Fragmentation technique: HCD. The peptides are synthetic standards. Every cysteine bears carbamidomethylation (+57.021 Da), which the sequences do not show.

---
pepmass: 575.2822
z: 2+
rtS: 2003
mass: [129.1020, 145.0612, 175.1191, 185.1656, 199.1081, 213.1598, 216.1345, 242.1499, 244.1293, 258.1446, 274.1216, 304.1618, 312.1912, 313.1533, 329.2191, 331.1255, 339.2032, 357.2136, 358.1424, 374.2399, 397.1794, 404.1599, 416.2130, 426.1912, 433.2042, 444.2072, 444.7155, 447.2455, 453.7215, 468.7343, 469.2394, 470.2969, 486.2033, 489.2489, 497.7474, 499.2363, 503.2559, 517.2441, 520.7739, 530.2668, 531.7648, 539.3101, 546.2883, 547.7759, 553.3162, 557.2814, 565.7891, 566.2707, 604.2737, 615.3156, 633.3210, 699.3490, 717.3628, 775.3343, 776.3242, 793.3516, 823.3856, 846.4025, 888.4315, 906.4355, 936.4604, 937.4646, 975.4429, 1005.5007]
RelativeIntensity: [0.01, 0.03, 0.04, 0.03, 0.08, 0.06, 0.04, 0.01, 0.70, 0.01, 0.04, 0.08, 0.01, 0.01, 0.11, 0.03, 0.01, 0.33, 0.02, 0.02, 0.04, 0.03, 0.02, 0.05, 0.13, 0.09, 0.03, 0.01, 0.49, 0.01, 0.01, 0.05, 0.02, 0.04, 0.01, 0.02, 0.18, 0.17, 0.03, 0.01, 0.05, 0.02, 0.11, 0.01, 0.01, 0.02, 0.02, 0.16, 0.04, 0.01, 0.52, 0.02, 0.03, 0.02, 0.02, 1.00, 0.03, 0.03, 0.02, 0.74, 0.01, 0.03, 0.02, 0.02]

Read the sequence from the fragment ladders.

The precursor sits at m/z 575.2822 with charge 2+, so the neutral mass is 1148.550 Da.

y series (read from the C-terminus; start 19.018, water plus a proton):
y1 175.1191: +156.1013 = R
y2 304.1618: +129.0427 = E
y3 433.2042: +129.0424 = E
y4 546.2883: +113.0841 = L/I
y5 633.3210: +87.0327 = S
y6 793.3516: +160.0306 = C(+57.02)
y7 906.4355: +113.0839 = L/I
y8 1005.5007: +99.0652 = V
Going from the last y ion to the whole peptide (MH+): 144.06 = a mass that would fit G + S

b series, N-terminal residue first, counted from a proton (1.007):
b2 145.0612: +144.0539 = a mass that would fit G + S
b3 244.1293: +99.0681 = V
b4 357.2136: +113.0843 = L/I
b5 517.2441: +160.0305 = C(+57.02)
b6 604.2737: +87.0296 = S
b7 717.3628: +113.0891 = L/I
b8 846.4025: +129.0397 = E
b9 975.4429: +129.0404 = E
The last b ion falls 156.10 short of MH+ minus water, which corresponds to R

Putting the steps together: (144.0539 Da)VLCSLEER. This is not a full sequence. Read L as L or I.

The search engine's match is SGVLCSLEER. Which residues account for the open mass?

SG accounts for the 144.0539 gap (calc. 144.053).
The peptide's calculated mass is 1148.550 Da.

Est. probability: 99%
Assignments: 793.3516 -> y6+ | 906.4355 -> y7+ | 244.1293 -> b3+ | 633.3210 -> y5+ | 453.7215 -> y7++ | 357.2136 -> b4+ | 503.2559 -> y8++ | 517.2441 -> b5+ | 433.2042 -> y3+ | 329.2191 -> a4+ | 546.2883 -> y4+ | 304.1618 -> y2+ | 213.1598 -> internal VL | 531.7648 -> y9++ | 175.1191 -> y1+ | 216.1345 -> a3+ | 397.1794 -> y6++ | 489.2489 -> a5+ | 274.1216 -> internal LC | 604.2737 -> b6+ | 846.4025 -> b8+ | 717.3628 -> b7+ | 185.1656 -> internal VL-CO | 444.7155 -> y7-H2O++ | 145.0612 -> b2+ | 1005.5007 -> y8+ | 776.3242 -> y6-NH3+ | 975.4429 -> b9+ | 775.3343 -> y6-H2O+ | 699.3490 -> b7-H2O+ | 888.4315 -> y7-H2O+ | 499.2363 -> b5-H2O+ | 339.2032 -> b4-H2O+ | 615.3156 -> y5-H2O+